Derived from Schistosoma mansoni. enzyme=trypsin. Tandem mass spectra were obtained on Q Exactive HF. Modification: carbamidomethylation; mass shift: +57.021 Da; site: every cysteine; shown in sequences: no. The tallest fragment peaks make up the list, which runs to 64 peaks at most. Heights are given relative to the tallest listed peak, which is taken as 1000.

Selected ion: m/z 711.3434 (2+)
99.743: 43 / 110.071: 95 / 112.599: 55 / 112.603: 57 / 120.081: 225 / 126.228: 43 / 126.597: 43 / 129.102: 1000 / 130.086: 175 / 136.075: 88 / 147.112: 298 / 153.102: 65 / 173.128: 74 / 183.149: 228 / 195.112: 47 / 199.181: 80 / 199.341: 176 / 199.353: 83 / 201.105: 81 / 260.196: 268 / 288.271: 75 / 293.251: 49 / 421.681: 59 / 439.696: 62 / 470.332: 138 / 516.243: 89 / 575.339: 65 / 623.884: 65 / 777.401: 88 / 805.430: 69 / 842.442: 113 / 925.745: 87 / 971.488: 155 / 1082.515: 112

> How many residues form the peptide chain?
A total of 11 residues.

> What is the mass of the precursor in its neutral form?
With 1.00728 as the proton mass, (m/z − 1.00728) × 2 = 1420.672 Da.

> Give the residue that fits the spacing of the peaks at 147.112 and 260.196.
Between the peaks lies a gap of 113.084, matching leucine or isoleucine (L/I), for which the residue mass is 113.084.

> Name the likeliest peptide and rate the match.
[Gln->pyro-Glu]-QFKEECM[Oxidation]PIIK (confidence 99%)

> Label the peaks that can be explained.
- y1, 147.112
- y2, 260.196
- y4, 470.332
- y6, 777.401
- b4, 516.243
- y1-H2O, 129.102
- y1-NH3, 130.086
- y7-CH4SO, 842.442
- y8-CH4SO, 971.488
- F immonium, 120.081

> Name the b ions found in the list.
b4.